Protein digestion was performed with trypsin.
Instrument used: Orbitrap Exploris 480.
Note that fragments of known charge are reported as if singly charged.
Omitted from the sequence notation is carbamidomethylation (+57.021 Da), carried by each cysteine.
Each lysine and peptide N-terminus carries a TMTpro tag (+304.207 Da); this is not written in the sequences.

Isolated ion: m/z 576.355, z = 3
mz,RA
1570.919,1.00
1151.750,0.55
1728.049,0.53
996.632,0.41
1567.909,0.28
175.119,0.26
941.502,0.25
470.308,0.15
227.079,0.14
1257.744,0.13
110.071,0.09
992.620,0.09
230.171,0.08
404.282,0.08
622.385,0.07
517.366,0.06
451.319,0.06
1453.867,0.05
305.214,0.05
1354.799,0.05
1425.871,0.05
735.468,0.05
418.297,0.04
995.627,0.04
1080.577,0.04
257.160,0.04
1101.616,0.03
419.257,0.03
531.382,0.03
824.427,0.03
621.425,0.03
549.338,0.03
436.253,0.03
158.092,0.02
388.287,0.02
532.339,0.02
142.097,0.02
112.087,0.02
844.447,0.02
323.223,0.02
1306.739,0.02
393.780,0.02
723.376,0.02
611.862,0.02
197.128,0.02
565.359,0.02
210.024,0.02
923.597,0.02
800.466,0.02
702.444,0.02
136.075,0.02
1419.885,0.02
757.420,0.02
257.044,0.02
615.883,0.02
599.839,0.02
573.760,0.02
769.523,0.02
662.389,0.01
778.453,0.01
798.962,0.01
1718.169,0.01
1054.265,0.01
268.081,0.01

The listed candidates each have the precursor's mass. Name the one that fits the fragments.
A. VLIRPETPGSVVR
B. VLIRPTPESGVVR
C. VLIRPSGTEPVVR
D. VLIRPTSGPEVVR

VLIRPSGTEPVVR, labeled C.

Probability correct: 0.99
Explained peaks:
112.09 → Imm-R-NH3
158.09 → y1-NH3
175.12 → y1
257.16 → y2-NH3
305.21 → tag ion
393.78 → b4++
404.28 → b1
470.31 → y4
517.37 → b2
662.39 → y12++
757.42 → y7
769.52 → b4-NH3
844.45 → y8
941.50 → y9
1080.58 → y10-NH3
1257.74 → b9
1306.74 → y12-NH3
1354.80 → b10
1425.87 → a11
1453.87 → b11